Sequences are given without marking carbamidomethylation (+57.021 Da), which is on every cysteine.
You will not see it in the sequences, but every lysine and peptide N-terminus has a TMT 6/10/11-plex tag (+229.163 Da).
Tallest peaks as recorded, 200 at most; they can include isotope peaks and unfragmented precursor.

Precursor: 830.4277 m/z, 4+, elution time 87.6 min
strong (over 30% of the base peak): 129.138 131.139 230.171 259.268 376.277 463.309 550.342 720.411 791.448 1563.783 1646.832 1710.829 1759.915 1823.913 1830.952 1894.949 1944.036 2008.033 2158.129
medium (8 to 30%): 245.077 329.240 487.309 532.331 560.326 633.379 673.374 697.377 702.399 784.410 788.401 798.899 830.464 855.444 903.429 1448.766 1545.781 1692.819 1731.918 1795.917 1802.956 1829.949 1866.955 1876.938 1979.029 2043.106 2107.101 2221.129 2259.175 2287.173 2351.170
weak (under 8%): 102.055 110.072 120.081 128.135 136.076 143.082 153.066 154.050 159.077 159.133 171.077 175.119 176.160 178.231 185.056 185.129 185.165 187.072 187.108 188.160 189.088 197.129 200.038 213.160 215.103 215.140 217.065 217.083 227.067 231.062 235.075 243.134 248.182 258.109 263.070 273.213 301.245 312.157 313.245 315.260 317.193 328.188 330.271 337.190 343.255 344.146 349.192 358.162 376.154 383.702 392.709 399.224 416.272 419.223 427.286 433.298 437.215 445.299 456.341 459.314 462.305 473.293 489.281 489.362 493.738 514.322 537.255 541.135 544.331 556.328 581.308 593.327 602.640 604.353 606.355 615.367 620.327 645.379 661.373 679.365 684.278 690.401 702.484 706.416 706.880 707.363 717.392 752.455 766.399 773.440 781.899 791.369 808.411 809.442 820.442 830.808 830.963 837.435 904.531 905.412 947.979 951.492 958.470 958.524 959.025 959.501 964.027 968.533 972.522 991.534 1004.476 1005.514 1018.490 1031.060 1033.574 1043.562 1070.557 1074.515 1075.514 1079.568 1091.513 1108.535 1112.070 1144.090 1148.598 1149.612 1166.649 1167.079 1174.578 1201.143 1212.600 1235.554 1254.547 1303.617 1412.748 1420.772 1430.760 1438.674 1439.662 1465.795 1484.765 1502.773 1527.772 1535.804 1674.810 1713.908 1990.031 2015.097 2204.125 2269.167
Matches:
  VSAGEDDTSKDM(ox)LALVDELASM(ox)SSK | very high
Elemental formula: C130[13C]12H239N30[15N]3O52S2; Theoretical neutral mass: 3317.6827 Da; Mass error: -0.3 ppm; Source protein: NADH dehydrogenase (ahpF, P42974); Taxon: Bacillus subtilis; Neutral mass: 3317.682 Da; Residues the ladder does not order: D17-E18
Fragment assignments:
  102.06 Imm-E
  128.14 reporter ion
  129.14 reporter ion
  131.14 reporter ion
  159.08 internal SA
  171.08 internal TS-H2O
  185.13 internal LA
  185.17 internal LV-CO
  187.07 internal GE
  187.11 internal VD-CO
  189.09 internal TS
  213.16 internal LV
  215.10 internal VD
  215.14 internal EL-CO
  217.07 internal SM(ox)-H2O
  217.08 internal DT
  227.07 internal ED-H2O
  230.17 tag ion
  231.06 internal DD
  235.08 internal SM(ox)
  243.13 internal EL
  245.08 internal ED
  258.11 internal AGE
  263.07 internal DM(ox)
  301.25 a1
  317.19 y4-CH4SO++
  328.19 internal LVD
  329.24 b1
  344.15 internal VDE
  349.19 y4++
  358.16 internal DEL
  376.15 internal DM(ox)L
  376.28 y1
  383.70 y5-H2O++
  392.71 y5++
  399.22 internal ALVD
  416.27 b2
  419.22 y6-H2O++
  445.30 y2-H2O
  459.31 a3
  463.31 y2
  473.29 internal KD
  487.31 b3
  532.33 y3-H2O
  544.33 b4
  550.34 y3
  560.33 internal SKD
  620.33 internal KDM(ox)
  633.38 y4-CH4SO
  645.38 a5
  661.37 internal DTSK
  673.37 b5
  679.37 y4-H2O
  697.38 y4
  707.36 internal SKDM(ox)
  720.41 y5-CH4SO
  766.40 y5-H2O
  784.41 y5
  788.40 b6
  791.45 y6-CH4SO
  837.44 y6-H2O
  855.44 y6
  903.43 b7
  904.53 y7-CH4SO
  947.98 b14++
  968.53 y7
  1004.48 b8
  1033.57 y8-CH4SO
  1079.57 y8-H2O
  1091.51 b9
  1148.60 y9-CH4SO
  1167.08 b18-H2O++
  1212.60 y9
  1420.77 a10
  1430.76 b10-H2O
  1448.77 b10
  1535.80 a11
  1545.78 b11-H2O
  1563.78 b11
  1646.83 b12-CH4SO
  1692.82 b12-H2O
  1710.83 b12
  1759.92 b13-CH4SO
  1795.92 a13
  1823.91 b13
  1830.95 b14-CH4SO
  1866.96 a14
  1876.94 b14-H2O
  1894.95 b14
  1944.04 b15-CH4SO
  1990.03 b15-H2O
  2008.03 b15
  2043.11 b16-CH4SO
  2107.10 b16
  2158.13 b17-CH4SO
  2204.13 b17-H2O
  2287.17 b18-CH4SO
  2351.17 b18

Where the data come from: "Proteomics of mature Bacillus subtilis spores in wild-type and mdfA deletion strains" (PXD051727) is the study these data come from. The sample analysed here came from Bacillus subtilis PY79. Proteins were subjected to digestion with trypsin. Acquisition was done on Orbitrap Fusion.